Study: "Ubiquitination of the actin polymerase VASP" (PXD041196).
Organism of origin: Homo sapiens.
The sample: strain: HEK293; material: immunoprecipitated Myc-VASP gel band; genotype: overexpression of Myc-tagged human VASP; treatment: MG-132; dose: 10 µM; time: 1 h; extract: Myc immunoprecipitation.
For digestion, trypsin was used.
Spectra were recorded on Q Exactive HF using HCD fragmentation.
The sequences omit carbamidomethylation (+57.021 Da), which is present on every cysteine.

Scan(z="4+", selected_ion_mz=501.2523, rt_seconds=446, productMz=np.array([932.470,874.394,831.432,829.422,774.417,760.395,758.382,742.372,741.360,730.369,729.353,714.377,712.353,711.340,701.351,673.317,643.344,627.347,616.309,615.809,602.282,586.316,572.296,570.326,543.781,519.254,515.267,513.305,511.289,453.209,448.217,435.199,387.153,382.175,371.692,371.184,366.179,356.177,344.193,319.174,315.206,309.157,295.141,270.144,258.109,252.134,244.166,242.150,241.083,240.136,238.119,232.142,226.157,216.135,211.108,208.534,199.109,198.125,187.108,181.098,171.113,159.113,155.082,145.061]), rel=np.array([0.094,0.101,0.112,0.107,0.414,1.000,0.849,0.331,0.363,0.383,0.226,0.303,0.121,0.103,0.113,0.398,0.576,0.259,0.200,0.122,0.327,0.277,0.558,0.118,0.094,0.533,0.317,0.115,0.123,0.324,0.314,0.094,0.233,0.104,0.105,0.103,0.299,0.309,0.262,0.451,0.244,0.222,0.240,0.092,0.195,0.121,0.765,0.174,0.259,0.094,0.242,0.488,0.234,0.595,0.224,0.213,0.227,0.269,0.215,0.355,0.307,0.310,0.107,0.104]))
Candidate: VSKQEEASGGPTAP(ox)KAESGR (likely)
Precursor neutral mass: 2000.980 Da
Annotated peaks:
159.113 a2
187.108 b2
232.142 y2
252.134 int. PTA-H2O
270.144 int. PTA
315.206 b3
319.174 y3
344.193 int. SKQ
371.692 y7-H2O++
387.153 int. QEE
448.217 y4
511.289 int. PTAP(ox)K
515.267 y10++
519.254 y5
543.781 y11++
572.296 b5
615.809 y13++
701.351 b6
742.372 b15++
760.395 y7
831.432 y8
932.470 y9